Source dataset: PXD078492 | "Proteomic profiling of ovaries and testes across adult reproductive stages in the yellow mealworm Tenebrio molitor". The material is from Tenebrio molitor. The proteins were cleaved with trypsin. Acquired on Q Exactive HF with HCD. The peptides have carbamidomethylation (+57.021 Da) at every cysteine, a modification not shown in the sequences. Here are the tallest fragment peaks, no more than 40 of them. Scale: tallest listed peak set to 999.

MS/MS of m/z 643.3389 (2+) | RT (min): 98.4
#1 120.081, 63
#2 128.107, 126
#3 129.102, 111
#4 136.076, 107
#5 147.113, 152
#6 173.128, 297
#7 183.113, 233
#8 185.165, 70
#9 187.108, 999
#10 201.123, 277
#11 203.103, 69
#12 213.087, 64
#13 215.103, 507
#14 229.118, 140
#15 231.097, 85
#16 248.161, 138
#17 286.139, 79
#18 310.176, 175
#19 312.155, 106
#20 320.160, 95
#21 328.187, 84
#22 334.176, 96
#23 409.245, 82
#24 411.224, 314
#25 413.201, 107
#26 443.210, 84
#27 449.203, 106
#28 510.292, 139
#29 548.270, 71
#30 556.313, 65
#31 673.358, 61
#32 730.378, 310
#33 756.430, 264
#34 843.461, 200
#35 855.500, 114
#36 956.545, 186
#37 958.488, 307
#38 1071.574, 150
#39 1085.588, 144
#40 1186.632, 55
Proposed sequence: DVIDLGYVYTK
Conf.: 99%
Mods: none; Theoretical neutral mass: 1284.6602 Da; Observed mass: 1284.663 Da
Ion assignments:
* 187.108 = a2
* 215.103 = b2
* 411.224 = y3
* 730.378 = y6
* 958.488 = y8
* 843.461 = y7
* 310.176 = b3-H2O
* 147.113 = y1
* 1071.574 = y9
* 229.118 = internal ID
* 510.292 = y4
* 248.161 = y2
* 129.102 = y1-H2O
* 136.076 = immonium Y
* 449.203 = internal DLGY
* 334.176 = internal LGY
* 320.160 = internal GYV
* 443.210 = b4
* 328.187 = b3
* 286.139 = internal DLG
* 673.358 = y5
Likely also present: VTETVLSFVYK (2+, m/z 643.36): b2 201.123, y3 409.245, y4 556.313, y6 756.430, y7 855.500, y8 956.545, y9 1085.588, y10 1186.632